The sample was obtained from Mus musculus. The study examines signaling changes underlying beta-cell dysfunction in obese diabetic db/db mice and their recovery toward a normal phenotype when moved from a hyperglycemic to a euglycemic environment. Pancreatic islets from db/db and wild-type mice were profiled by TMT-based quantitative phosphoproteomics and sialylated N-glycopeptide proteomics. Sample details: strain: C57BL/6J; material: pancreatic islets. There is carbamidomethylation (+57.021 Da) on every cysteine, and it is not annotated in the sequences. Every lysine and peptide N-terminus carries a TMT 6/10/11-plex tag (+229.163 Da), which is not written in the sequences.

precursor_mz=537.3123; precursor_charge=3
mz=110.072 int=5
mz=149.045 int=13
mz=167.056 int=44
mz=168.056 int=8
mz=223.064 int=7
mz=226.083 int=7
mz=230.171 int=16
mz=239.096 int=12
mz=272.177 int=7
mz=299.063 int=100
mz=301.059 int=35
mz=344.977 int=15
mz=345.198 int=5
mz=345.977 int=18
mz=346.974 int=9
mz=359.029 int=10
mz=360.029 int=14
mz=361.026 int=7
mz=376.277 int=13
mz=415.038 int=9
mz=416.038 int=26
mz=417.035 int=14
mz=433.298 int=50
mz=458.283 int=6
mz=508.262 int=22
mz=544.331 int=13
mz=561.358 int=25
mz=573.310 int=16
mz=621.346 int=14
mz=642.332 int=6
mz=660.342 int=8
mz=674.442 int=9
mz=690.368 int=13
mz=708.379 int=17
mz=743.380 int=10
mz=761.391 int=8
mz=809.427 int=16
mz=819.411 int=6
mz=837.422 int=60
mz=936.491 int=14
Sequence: YN[Deamidated]LSEVLQGK
Estimated confidence: 0.99
Alternatives: none in contention
PTMs: deamidation on N2
Formula: C67[13C]8H122N14[15N]2O22
Calculated monoisotopic mass: 1608.9129 Da
Precursor error: +1.4 ppm
Explained intensity: 41%
Bond coverage: 8 of 9
Observed mass: 1608.915 Da
Stretches of unproven order: Y1-N2
What each peak is: 376.277: y(1), 433.298: y(2), 561.358: y(3), 674.442: y(4), 508.262: b(2), 621.346: b(3), 708.379: b(4), 837.422: b(5), 936.491: b(6), 544.331: y(3)-NH3, 690.368: b(4)-H2O, 819.411: b(5)-H2O, 809.427: a(5), 230.171: cleaved tag